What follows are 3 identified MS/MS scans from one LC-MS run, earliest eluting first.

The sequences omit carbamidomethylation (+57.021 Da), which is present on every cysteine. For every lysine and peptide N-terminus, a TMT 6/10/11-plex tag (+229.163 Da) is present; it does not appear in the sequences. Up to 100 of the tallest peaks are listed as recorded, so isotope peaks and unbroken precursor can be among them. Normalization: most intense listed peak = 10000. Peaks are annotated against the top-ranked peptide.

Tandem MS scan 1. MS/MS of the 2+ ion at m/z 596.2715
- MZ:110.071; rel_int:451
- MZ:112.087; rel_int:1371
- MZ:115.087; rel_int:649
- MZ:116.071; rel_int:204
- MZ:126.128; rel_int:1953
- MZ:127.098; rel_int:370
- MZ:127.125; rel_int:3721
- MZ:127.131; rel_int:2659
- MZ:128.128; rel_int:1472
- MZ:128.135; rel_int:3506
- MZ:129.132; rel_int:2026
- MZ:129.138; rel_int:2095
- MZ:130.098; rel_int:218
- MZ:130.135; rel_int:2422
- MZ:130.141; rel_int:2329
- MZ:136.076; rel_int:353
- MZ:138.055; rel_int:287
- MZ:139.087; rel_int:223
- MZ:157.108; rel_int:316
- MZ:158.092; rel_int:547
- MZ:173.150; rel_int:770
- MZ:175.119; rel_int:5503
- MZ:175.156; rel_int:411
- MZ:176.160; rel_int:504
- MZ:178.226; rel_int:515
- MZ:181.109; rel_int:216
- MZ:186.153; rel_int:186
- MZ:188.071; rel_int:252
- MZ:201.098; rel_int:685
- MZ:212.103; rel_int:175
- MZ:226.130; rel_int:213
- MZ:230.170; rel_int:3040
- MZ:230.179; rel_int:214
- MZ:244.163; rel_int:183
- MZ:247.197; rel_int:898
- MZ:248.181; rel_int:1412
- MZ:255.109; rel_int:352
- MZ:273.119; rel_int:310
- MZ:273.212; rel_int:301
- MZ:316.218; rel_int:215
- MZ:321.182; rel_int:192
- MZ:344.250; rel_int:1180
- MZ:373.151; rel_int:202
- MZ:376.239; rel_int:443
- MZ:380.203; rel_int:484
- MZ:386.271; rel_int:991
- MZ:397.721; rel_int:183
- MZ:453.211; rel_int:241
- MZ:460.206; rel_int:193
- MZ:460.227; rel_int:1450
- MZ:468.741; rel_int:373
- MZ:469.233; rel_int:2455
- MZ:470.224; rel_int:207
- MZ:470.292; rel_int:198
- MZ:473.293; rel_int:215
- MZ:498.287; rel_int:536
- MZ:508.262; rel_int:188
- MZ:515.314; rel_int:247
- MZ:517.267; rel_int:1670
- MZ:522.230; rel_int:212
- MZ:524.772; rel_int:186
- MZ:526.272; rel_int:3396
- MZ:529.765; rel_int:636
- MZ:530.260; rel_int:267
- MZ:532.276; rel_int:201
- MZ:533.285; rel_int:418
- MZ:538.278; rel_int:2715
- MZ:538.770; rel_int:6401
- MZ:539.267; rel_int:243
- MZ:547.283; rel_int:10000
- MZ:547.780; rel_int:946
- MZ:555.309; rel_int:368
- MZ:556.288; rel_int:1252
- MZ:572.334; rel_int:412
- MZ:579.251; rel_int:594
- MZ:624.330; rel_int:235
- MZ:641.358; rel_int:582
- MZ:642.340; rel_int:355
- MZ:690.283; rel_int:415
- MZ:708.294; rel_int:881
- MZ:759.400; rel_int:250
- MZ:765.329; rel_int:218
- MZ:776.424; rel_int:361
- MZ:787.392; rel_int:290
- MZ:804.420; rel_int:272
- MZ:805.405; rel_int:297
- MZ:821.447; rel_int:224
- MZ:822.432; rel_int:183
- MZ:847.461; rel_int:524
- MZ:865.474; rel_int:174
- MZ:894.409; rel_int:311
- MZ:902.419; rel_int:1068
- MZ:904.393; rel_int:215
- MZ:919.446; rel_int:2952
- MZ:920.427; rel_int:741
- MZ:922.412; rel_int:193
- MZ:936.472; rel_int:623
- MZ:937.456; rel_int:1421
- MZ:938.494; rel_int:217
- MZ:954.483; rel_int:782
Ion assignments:
mz,ion
175.119,y1
453.211,y3
386.271,b1
515.314,b2
572.334,b3
157.108,y1-H2O
158.092,y1-NH3
273.119,y2-NH3
522.230,y4-H3PO4
579.251,y5-H3PO4
708.294,y6-H3PO4
498.287,b2-NH3
555.309,b3-NH3
641.358,b4-H3PO4
321.182,b4-H3PO4(2+)
804.420,b5-H3PO4
919.446,b6-H3PO4
460.227,b6-H3PO4(2+)
547.283,parent-H3PO4(2+)
112.087,imm(R-NH3)
136.076,imm(Y)
230.170,cleaved tag
126.128,reporter ion
127.125,reporter ion
127.131,reporter ion
128.128,reporter ion
128.135,reporter ion
129.132,reporter ion
129.138,reporter ion
130.135,reporter ion
130.141,reporter ion
547.780,parent-H3PO4(2+) 13C
Match: REGS(+79.97)YDR - confident, 99%
Theoretical neutral mass: 1190.5284 Da
Explained intensity: 56%

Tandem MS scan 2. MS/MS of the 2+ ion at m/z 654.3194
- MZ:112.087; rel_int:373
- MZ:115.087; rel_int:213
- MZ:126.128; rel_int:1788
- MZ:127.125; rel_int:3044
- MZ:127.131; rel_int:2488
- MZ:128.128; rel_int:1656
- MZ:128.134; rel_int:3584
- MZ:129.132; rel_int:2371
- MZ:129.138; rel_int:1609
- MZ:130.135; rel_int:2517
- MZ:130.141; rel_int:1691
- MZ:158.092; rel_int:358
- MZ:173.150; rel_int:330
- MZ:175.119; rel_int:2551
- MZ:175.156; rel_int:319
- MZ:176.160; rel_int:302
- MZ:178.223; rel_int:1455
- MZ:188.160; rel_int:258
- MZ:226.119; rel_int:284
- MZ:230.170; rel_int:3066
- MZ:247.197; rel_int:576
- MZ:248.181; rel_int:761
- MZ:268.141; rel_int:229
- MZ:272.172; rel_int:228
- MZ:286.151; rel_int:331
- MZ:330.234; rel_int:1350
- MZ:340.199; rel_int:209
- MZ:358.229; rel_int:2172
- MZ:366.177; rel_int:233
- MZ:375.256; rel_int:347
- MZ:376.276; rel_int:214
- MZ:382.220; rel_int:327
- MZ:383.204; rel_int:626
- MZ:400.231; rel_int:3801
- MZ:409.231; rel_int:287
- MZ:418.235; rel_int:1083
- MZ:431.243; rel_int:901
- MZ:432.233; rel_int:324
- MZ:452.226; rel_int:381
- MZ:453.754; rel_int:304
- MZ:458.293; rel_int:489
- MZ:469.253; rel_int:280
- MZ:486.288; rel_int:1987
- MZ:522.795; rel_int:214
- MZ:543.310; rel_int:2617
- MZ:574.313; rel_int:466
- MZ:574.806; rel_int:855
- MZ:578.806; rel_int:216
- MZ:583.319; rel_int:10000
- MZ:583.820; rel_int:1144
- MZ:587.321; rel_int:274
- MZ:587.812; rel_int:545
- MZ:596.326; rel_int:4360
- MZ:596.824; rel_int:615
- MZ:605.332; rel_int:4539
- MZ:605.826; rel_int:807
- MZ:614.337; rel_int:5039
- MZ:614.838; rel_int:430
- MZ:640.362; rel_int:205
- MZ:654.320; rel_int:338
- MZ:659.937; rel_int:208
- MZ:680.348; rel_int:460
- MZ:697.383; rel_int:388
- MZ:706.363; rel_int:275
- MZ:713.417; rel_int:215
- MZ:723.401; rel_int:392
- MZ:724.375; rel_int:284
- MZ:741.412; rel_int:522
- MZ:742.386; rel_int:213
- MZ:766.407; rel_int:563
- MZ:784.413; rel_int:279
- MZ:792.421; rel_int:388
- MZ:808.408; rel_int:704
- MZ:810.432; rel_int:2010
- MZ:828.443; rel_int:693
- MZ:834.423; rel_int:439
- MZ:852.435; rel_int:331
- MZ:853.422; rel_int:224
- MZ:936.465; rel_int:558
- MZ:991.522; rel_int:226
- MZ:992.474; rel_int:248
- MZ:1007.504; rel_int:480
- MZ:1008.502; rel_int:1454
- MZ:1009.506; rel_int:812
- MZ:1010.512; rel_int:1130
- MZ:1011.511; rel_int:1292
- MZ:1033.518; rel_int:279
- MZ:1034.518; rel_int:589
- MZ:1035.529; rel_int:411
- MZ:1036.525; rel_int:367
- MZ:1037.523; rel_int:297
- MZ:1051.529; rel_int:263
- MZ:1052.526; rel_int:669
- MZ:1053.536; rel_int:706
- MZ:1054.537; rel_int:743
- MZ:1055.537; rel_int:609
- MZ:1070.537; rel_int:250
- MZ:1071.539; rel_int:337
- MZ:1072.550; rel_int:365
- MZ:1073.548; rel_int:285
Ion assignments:
mz,ion
175.119,y1
400.231,y3
358.229,b1
486.288,b2
543.310,b3
640.362,b4
741.412,b5
158.092,y1-NH3
286.151,y2-NH3
382.220,y3-H2O
383.204,y3-NH3
852.435,y8-H3PO4
723.401,b5-H2O
810.432,b6-H3PO4
330.234,a1
458.293,a2
713.417,a5
605.332,parent-H3PO4(2+)
654.320,parent(2+)
112.087,imm(R-NH3)
230.170,cleaved tag
126.128,reporter ion
127.125,reporter ion
127.131,reporter ion
128.128,reporter ion
128.134,reporter ion
129.132,reporter ion
129.138,reporter ion
130.135,reporter ion
130.141,reporter ion
Match: QQGPTS(+79.97)PQR - confident, 99%
Theoretical neutral mass: 1306.6234 Da
Explained intensity: 49%

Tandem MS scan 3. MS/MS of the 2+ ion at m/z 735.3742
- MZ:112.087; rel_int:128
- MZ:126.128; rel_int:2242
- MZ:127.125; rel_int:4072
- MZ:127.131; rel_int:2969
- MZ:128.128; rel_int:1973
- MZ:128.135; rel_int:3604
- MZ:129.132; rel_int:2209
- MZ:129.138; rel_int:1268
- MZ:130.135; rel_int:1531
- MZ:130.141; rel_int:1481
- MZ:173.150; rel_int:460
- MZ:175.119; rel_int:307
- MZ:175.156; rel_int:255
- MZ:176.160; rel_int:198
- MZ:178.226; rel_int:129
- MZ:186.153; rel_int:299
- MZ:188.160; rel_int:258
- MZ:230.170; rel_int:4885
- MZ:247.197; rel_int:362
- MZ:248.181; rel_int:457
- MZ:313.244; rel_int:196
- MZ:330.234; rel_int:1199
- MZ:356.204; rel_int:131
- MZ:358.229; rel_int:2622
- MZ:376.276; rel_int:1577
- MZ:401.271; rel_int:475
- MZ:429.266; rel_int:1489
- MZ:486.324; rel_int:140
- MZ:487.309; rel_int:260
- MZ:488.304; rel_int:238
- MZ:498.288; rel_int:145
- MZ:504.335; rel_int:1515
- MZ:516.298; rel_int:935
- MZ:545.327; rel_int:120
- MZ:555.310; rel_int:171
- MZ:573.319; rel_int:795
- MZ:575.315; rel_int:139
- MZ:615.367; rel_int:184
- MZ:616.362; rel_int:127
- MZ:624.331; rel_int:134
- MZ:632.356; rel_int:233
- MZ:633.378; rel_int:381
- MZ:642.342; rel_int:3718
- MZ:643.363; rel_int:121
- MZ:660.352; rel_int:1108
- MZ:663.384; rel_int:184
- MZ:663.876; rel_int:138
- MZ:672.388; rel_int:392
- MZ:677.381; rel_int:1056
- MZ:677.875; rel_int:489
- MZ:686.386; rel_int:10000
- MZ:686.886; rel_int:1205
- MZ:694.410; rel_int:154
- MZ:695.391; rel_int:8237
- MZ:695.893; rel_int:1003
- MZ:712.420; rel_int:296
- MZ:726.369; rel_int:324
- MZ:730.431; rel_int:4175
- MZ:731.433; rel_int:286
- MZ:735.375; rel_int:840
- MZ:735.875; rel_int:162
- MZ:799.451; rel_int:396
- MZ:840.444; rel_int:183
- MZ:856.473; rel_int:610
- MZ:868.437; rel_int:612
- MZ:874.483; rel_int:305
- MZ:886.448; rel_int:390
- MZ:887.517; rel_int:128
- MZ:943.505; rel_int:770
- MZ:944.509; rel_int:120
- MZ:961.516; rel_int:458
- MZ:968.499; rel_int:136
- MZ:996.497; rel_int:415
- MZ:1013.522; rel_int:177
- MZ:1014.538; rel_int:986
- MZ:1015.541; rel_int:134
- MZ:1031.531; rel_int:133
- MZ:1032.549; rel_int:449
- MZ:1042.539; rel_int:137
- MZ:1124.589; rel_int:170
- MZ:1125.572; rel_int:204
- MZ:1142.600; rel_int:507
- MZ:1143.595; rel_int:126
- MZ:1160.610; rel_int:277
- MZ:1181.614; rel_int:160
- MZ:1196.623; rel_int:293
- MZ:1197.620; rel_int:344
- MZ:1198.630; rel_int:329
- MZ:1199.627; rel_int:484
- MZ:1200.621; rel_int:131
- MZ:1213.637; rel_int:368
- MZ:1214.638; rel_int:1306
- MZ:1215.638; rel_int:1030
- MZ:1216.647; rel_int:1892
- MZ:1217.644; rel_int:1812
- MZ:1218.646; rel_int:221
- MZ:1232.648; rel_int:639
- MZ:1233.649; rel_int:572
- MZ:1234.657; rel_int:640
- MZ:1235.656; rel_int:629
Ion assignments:
mz,ion
376.276,y1
504.335,y2
633.378,y3
730.431,y4
358.229,b1
429.266,b2
516.298,b3
573.319,b4
486.324,y2-H2O
487.309,y2-NH3
615.367,y3-H2O
712.420,y4-H2O
799.451,y5-H3PO4
856.473,y6-H3PO4
943.505,y7-H3PO4
1014.538,y8-H3PO4
498.288,b3-H2O
555.310,b4-H2O
642.342,b5-H3PO4
868.437,b7-H3PO4
996.497,b8-H3PO4
330.234,a1
401.271,a2
488.304,a3
545.327,a4
686.386,parent-H3PO4(2+)
726.369,parent-H2O(2+)
735.375,parent(2+)
230.170,cleaved tag
126.128,reporter ion
127.125,reporter ion
127.131,reporter ion
128.128,reporter ion
128.135,reporter ion
129.132,reporter ion
129.138,reporter ion
130.135,reporter ion
130.141,reporter ion
686.886,parent-H3PO4(2+) 13C
731.433,y4 13C
735.875,parent(2+) 13C
944.509,y7-H3PO4 13C
1015.541,y8-H3PO4 13C
Match: QASGS(+79.97)PEQK - confident, 99%
Theoretical neutral mass: 1468.7329 Da
Explained intensity: 67%

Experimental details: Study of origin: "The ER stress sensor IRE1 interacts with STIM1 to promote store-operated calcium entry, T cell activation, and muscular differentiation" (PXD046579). Species of origin: Mus musculus. Phosphoproteomic comparison of IRE1 knockout mouse embryonic fibroblasts with knockout cells re-expressing HA-tagged IRE1, grown in 25 mM glucose medium. Biological replicates of both genotypes were TMT-labelled, pooled and analysed in a single multiplexed run after phosphopeptide enrichment. Lysis, trypsin digestion, TMT labelling, pooling, Fe-NTA phosphopeptide enrichment; nanoLC C18 180 min gradient on Orbitrap Fusion Lumos, DDA with HCD MS2 in Orbitrap. Experimental condition: strain: mouse embryonic fibroblasts; material: cells; medium: 25 mM glucose medium; extract: Fe-NTA phosphopeptide enrichment; mixed genotypes: IRE1 knockout and IRE1 knockout with IRE1-HA re-expression. Cleaved with trypsin. MS instrument: Orbitrap Fusion Lumos | fragmentation: HCD.